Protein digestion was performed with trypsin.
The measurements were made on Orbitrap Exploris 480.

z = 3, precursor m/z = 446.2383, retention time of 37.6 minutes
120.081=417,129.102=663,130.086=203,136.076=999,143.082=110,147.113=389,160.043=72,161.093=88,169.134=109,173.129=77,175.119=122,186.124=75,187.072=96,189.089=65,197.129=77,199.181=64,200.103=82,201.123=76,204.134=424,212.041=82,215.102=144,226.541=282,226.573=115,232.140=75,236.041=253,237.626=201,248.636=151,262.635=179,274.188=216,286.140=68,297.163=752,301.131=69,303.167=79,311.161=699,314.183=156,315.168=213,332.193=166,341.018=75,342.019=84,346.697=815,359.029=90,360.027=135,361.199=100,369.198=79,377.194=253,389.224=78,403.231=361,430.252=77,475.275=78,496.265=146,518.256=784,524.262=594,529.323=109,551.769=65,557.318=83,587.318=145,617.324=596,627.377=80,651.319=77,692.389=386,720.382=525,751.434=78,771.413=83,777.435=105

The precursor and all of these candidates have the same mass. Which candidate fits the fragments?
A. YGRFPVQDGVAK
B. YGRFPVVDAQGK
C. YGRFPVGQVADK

Choice B, YGRFPVVDAQGK. Series b and y, matched ions: 8 for A, 12 for B and 8 for C.

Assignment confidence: 0.99
Peak assignments: 120.081 (immonium F) | 129.102 (y1-H2O) | 130.086 (y1-NH3) | 136.076 (immonium Y) | 147.113 (y1) | 169.134 (int. PV-CO) | 186.124 (y2-H2O) | 187.072 (int. DA) | 197.129 (int. PV) | 200.103 (int. AQ) | 204.134 (y2) | 215.102 (int. VD) | 262.635 (b4^2) | 286.140 (int. VDA) | 311.161 (b5^2) | 314.183 (y3-H2O) | 315.168 (y3-NH3) | 332.193 (y3) | 361.199 (int. GRF) | 377.194 (b3) | 403.231 (y4) | 496.265 (a4) | 518.256 (y5) | 524.262 (b4) | 587.318 (y11^2) | 617.324 (y6) | 692.389 (a6) | 720.382 (b6)